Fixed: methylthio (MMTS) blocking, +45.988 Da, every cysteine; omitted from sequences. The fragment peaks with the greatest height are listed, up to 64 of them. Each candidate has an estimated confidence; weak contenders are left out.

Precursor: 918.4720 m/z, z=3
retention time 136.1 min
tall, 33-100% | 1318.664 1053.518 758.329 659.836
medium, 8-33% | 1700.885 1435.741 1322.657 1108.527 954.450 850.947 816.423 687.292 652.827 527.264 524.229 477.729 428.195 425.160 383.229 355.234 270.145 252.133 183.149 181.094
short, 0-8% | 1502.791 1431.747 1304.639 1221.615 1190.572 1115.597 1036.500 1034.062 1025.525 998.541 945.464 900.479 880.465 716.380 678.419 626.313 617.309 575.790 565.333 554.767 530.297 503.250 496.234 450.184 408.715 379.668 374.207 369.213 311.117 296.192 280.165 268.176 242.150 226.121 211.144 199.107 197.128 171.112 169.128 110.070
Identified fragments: y(4) at 450.184, y(7) at 816.423, y(7)²⁺ at 408.715, y(8) at 945.464, y(9) at 1108.527, y(9)²⁺ at 554.767, y(10) at 1221.615, y(11) at 1318.664, y(11)²⁺ at 659.836, y(12) at 1431.747, y(12)²⁺ at 716.380, y(13) at 1502.791, y(15) at 1700.885, y(15)²⁺ at 850.947, y(16)²⁺ at 900.479, y(18)²⁺ at 998.541, y(19)²⁺ at 1034.062, y(20)²⁺ at 1115.597, b(2) at 311.117, b(3) at 425.160, b(4) at 524.229, b(5) at 687.292, b(6) at 758.329, b(6)²⁺ at 379.668, b(7)²⁺ at 428.195, b(8) at 954.450, b(8)²⁺ at 477.729, b(9) at 1053.518, b(9)²⁺ at 527.264, b(10)²⁺ at 575.790, b(11)²⁺ at 626.313, b(12) at 1322.657, b(13) at 1435.741, b(9)-NH3 at 1036.500, b(11)-H2O²⁺ at 617.309, b(12)-H2O at 1304.639, b(12)-H2O²⁺ at 652.827, a(4) at 496.234, a(9) at 1025.525, internal-PT-CO at 171.112, internal-IP-CO at 183.149, internal-PV at 197.128, internal-PT at 199.107, internal-IP at 211.144, internal-PTA-H2O at 252.133, internal-PTA at 270.145, internal-VPTA at 369.213, internal-PIY at 374.207, internal-PTAI at 383.229, internal-PIYE at 503.250, internal-PVVPTA at 565.333, immonium H at 110.070
Candidate sequences:
1) [Acetyl]-MHNVYAPVVPTAIPIYEPLRPGCK (confident)
Modifications: acetylation on the N-terminus; Formula: C126H197N31O32S3; Theoretical neutral mass: 2752.3903 Da; Precursor error: +1.4 ppm; Intensity explained: 93%; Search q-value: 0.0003; Protein: Galectin (HPBE_LOCUS11953, A0A183FUQ2); Location: 1-24; Observed mass: 2752.394 Da; Residues whose order the peaks leave open: M1-H2, P18-R20, P21-K24

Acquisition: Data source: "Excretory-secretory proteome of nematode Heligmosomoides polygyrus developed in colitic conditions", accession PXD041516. Derived from Heligmosomoides polygyrus bakeri. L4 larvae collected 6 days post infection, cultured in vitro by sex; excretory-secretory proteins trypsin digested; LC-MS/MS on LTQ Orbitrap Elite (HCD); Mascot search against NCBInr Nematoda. The sample: material: excretory-secretory products; time: L4 stage (6 days post infection). enzyme=trypsin. The peptides were measured on LTQ Orbitrap Elite.